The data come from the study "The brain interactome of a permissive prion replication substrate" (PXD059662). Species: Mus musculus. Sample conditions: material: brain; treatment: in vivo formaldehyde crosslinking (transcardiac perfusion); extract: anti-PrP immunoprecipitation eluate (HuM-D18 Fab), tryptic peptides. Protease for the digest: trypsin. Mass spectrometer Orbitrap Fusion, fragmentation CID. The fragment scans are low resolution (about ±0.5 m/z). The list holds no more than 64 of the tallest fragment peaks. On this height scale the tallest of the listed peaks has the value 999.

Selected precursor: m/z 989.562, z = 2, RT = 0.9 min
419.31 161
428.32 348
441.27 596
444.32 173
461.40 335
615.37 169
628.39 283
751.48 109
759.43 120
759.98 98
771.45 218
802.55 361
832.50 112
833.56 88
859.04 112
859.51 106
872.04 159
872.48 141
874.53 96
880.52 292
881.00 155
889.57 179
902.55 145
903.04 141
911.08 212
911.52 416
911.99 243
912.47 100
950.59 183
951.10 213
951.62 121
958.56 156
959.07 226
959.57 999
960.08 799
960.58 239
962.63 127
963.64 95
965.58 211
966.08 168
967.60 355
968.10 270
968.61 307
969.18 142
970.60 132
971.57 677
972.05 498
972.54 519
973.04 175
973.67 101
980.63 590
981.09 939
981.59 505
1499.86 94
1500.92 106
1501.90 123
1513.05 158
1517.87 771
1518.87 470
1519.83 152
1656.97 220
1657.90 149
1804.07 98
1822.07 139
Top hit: (+304.21)-RPK(+304.21)PGGWNTGGSR [leaning, 65%] or another sequence or form [doubtful, 35%]
Peak assignments:
y12 1517.87
precursor-18(2+) 980.63
y12 iso1 1518.87
b1 461.40
b12(2+) 902.55
a3 962.63
b8 1501.90
y12(2+) or y7-18 759.43
b11(2+) 859.04
b12 1804.07
y12-18 1499.86